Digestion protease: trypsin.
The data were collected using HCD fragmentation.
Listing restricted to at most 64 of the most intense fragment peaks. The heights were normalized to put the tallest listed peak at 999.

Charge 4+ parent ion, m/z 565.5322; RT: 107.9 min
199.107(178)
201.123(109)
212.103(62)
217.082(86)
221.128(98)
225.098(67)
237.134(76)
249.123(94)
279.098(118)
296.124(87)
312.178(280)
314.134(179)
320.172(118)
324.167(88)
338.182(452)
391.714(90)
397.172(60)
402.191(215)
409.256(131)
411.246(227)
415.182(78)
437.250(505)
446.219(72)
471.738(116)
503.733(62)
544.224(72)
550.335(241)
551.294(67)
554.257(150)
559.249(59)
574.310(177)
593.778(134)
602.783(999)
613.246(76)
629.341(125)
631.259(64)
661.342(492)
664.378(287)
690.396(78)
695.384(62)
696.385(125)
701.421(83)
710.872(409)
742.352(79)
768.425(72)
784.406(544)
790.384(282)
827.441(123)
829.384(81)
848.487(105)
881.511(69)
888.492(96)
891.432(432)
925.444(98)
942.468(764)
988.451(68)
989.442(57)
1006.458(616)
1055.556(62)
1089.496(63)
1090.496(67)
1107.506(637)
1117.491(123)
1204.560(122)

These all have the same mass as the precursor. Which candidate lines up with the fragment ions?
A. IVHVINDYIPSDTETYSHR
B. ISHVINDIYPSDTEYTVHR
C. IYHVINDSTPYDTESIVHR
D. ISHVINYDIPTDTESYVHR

Option: D; peptide: ISHVINYDIPTDTESYVHR.

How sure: almost certain, 99%
Ions assigned:
int(PT)	199.11
b2	201.12
int(TD)	217.08
int(SH)	225.10
int(HV)	237.13
int(YD)	279.10
int(PTD-H2O)	296.12
y2	312.18
int(PTD)	314.13
b3-H2O	320.17
int(SHV)	324.17
b3	338.18
y10+++	402.19
a4	409.26
y3	411.25
int(PTDT)	415.18
b4	437.25
y7++	446.22
b8++	471.74
y8++	503.73
int(PTDTE)	544.22
b5	550.34
y9++	554.26
y4	574.31
y10-H2O++	593.78
y10++	602.78
int(PTDTES)	631.26
y5	661.34
b6	664.38
y6	790.38
b7	827.44
y7	891.43
b8-NH3	925.44
b8	942.47
y8-H2O	988.45
y8	1006.46
b9	1055.56
y9-H2O	1089.50
y9-H2O M+1	1090.50
y9	1107.51
y10	1204.56